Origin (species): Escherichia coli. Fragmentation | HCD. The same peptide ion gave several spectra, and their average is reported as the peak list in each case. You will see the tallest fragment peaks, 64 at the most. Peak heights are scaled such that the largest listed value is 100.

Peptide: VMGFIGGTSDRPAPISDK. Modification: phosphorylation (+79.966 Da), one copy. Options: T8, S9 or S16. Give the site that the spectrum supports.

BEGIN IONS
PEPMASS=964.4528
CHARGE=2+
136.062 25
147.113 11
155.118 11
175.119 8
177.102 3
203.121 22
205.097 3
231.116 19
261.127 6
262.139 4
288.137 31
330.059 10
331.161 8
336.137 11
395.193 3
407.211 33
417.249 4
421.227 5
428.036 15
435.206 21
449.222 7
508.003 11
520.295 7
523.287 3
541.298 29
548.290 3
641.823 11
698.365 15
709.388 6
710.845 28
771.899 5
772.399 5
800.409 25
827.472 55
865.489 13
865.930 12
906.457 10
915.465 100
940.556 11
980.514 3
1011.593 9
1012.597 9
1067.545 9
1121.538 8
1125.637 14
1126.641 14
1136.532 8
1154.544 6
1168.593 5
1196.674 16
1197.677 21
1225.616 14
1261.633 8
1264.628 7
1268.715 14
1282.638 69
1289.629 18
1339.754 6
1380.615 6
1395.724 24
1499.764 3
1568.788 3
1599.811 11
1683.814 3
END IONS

The fragment evidence, b(11) at 1121.538, b(13) at 1289.629 and b(15) at 1499.764, agrees with S16 but not with S9. The observation of b(11) at 1121.538, b(13) at 1289.629 and b(15) at 1499.764 is consistent with S16 and inconsistent with T8. Modification site S16, peptide VMGFIGGTSDRPAPIS[+79.9663]DK.

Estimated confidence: firm
Marked peaks:
y(1)	147.11
int GF-CO	177.10
a(2)	203.12
int GF	205.10
b(2)	231.12
y(2)	262.14
b(3)	288.14
y(3)-H3PO4	331.16
int MGF	336.14
a(4)	407.21
b(4)	435.21
int MGFI	449.22
a(5)	520.30
y(5)-H3PO4	541.30
b(5)	548.29
y(13)-H3PO4++	641.82
y(14)-H3PO4++	698.37
y(7)-H3PO4	709.39
y(15)-H3PO4++	771.90
y(15)-H3PO4++ isotope	772.40
y(16)-H3PO4++	800.41
y(8)-H3PO4	865.49
y(17)-H3PO4++	865.93
precursor-H3PO4++	915.47
y(9)-H3PO4	980.51
y(10)-H3PO4	1067.55
b(11)	1121.54
y(11)-H3PO4	1168.59
y(12)-H3PO4	1225.62
a(13)	1261.63
y(13)-H3PO4	1282.64
b(13)	1289.63
y(13)	1380.62
y(14)-H3PO4	1395.72
b(15)	1499.76
b(16)-H3PO4	1568.79
y(16)-H3PO4	1599.81
b(17)-H3PO4	1683.81